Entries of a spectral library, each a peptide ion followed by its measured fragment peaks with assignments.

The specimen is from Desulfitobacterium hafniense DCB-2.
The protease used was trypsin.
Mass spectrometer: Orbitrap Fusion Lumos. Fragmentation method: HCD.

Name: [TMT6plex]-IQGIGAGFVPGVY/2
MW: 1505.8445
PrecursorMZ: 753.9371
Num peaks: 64
105.063 2
108.174 2
108.176 2
120.079 2
120.082 24 Imm-F
136.077 3 Imm-Y
155.083 100 PG internal
157.098 2 GV internal
177.104 2
178.249 8
178.255 15
182.083 13 y1
186.089 2 QG internal
226.157 19
230.172 17 cleaved tag
254.152 51 VPG internal
259.133 1
263.470 1
272.163 3
281.152 12 y2
281.911 1
307.219 2
312.962 1
315.262 5 a1
325.226 2
338.174 2 y3
342.526 1
343.258 16 b1
349.727 4
360.741 1
435.228 29 y4
443.322 2 a2
464.290 2
467.229 2
468.523 1
471.317 20 b2
471.950 1
528.339 29 b3
613.429 18 a4
641.424 29 b4
698.446 33 b5
715.561 1
741.489 8 a6
769.484 27 b6
770.563 1
774.671 1
798.509 4 a7
809.479 2 b7-17
825.508 2
826.505 100 b7
826.567 2
927.563 2
929.584 2
944.580 2
945.579 65 a8
961.266 2
973.574 99 b8
1044.648 15 a9
1062.243 2
1072.643 28 b9
1170.211 1
1200.799 1
1226.716 2 b11
1301.625 1
Estimated confidence: high

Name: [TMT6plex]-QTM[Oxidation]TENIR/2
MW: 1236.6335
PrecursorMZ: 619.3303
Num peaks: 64
102.056 2 Imm-E
112.088 2 Imm-R-17
116.072 5
156.115 2
158.094 5 y1-17
173.151 2
175.120 25 y1
176.161 4
178.251 7
188.161 3
200.141 4
228.136 2
230.172 32 cleaved tag
231.100 2
247.199 4
271.179 6 y2-17
273.215 40
288.205 4 y2
330.237 15 a1
358.232 35 b1
375.259 6
377.704 2
385.223 5 y3-17
402.249 11 y3
431.286 7 a2
443.322 3
456.261 2
459.280 8 b2
471.318 7
514.360 3
531.293 16 y4
542.319 6 b3-64
555.339 3
565.317 7
578.325 5 a3
578.819 3
586.346 20
587.330 100 parent-64(2+)
606.317 2 b3
611.818 5
615.313 2 y5-17
625.356 3
632.341 4 y5
640.310 8
643.367 7 b4-64
689.363 32
715.379 5 y6-64
744.414 5
772.410 16 b5-64
773.384 4
789.436 3
816.427 16 y7-64
858.458 3
886.454 19 b6-64
927.461 2
944.486 6
950.453 3 b6
998.503 4
1001.508 3
1015.524 19
1016.524 30
1018.534 16
1019.532 22
1080.519 2
Estimated confidence: high

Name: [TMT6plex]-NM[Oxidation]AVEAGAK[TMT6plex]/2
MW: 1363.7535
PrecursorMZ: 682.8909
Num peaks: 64
116.072 2
146.082 2
173.151 2
176.161 2
178.252 17
188.161 2
227.612 1
230.172 28 cleaved tag
247.198 1
262.052 1
273.215 4
316.221 18 a1
344.216 11 b1
345.201 2
376.279 13 y1
395.392 2
399.259 4
427.254 9 b2-64
444.281 2
447.316 6 y2
470.297 2
491.253 3 b2
498.292 14 b3-64
504.339 13 y3
543.350 6
562.290 4 b3
568.278 2
569.366 4
575.377 16 y4
597.361 8 b4-64
607.873 2
615.373 11
629.390 4
629.866 2
637.377 2
641.040 2
642.377 5
650.891 100 parent-64(2+)
661.360 3 b4
675.377 7
698.409 2
701.647 2
704.421 14 y5
726.404 12 b5-64
790.403 3 b5
797.441 7 b6-64
803.490 10 y6
854.463 5 b7-64
861.442 2 b6
872.513 4
874.526 7 y7
925.503 4 b8-64
957.564 9 y8-64
1043.448 1
1045.652 1
1071.609 7
1125.629 3
1126.624 4
1142.647 13
1143.646 21
1146.652 12
1207.641 3
1210.037 2
1210.650 2
Estimated confidence: high

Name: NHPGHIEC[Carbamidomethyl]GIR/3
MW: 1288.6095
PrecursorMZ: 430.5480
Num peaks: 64
110.072 100 Imm-H
116.072 6
133.044 4 Imm-C(cam)
143.119 8
158.094 11 y1-17
162.068 7
165.079 16
166.063 6
167.094 12 GH-28 internal
175.120 29 y1
178.063 6
178.252 16
179.094 10
181.062 5
189.079 6
190.063 18
193.074 6
195.089 30 GH internal
207.089 18
217.074 9
218.060 6 C[Carbamidomethyl]G internal
220.885 10
223.157 13 HI-28 internal
224.116 11 a2
235.085 65 b2-17
240.892 7
251.152 5 HI internal
252.111 38 b2
258.130 8
258.902 6
260.898 4
264.148 17
271.179 5 y2-17
274.132 4
288.206 4 y2
292.143 26 HPG internal
308.175 4 GHI internal
316.869 9
318.864 8
328.201 5 y3-17
329.094 7 EC[Carbamidomethyl]G-18 internal
336.875 19
345.228 13 y3
347.105 5 EC[Carbamidomethyl]G internal
354.836 6
389.160 5 b4-17
394.847 10
404.792 9
411.193 5
442.728 12 y7(2+)
471.740 5
481.198 5
488.233 9 y4-17
498.225 5
505.259 37 y4
509.193 5
515.252 5 a5
543.247 6 b5
587.831 8
616.292 12 y5-18
634.303 58 y5
747.387 48 y6
884.447 6 y7
941.469 14 y8
Estimated confidence: high

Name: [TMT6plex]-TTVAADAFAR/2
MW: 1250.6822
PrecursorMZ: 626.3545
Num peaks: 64
114.067 6
116.072 7
120.082 35 Imm-F
136.077 7
158.094 19 y1-17
173.151 6
175.121 57 y1
176.161 6
178.249 11
178.256 9
186.125 5
186.155 5
188.161 10
191.120 11 AF-28 internal
219.115 9 AF internal
229.132 20 y2-17
230.172 79 cleaved tag
230.179 5
258.111 12 AAD internal
273.215 9
287.194 7
303.226 10 a1
317.205 6
329.148 5 AADA internal
331.221 17 b1
345.200 13
359.216 5
376.201 10 y3-17
376.279 16
404.275 5 a2
414.258 5 b2-18
432.270 27 b2
444.270 5
447.316 6
459.317 8
464.265 100 y4
487.312 5
503.344 10 a3
530.354 6
531.338 32 b3
545.318 11
562.331 9
594.378 48
602.375 31 b4
604.340 7
650.330 6 y6
658.401 8
673.414 11 b5
721.367 12 y7
729.437 8
744.486 6
788.440 86 b6
820.436 11 y8
830.479 7
859.478 39 b7
921.483 22 y9
1006.547 7 b8
1022.531 17
1030.620 11
1076.546 6
1093.569 36
1094.569 47
1096.579 27
1097.578 30
Estimated confidence: high